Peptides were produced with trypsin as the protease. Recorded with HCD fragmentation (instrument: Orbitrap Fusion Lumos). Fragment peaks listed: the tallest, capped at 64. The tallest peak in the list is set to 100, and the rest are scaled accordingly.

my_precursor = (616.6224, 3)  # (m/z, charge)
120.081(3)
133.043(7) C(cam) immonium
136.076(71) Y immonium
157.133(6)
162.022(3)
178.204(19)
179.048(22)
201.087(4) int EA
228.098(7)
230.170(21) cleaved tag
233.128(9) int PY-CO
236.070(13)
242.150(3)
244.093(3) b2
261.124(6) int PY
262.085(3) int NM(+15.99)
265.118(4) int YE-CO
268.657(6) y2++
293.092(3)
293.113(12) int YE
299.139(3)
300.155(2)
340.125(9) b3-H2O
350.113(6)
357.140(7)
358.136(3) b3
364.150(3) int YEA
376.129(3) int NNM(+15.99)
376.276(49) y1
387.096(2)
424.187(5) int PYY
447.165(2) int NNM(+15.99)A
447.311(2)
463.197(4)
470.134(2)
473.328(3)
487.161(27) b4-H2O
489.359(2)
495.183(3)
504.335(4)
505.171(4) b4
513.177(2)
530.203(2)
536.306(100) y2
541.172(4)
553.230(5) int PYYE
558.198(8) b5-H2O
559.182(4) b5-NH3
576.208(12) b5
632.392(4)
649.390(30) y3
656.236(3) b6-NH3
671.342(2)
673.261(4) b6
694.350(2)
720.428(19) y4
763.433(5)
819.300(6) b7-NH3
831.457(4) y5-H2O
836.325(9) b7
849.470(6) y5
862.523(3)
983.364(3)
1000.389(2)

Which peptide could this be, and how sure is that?
ENNM(+15.99)APYYEALC(+57.02)K(+229.16) (confidence 0.99)

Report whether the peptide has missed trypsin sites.
Zero missed sites.

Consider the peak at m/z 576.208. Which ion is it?
m/z 576.208 is assigned as b5, that is, the first 5 residues (ENNMA), charge 1+.

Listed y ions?
y1, y2, y3, y4 and y5.

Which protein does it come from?
26S proteasome non-ATPase regulatory subunit 6 (Psmd6, Q99JI4), residues 47 to 59.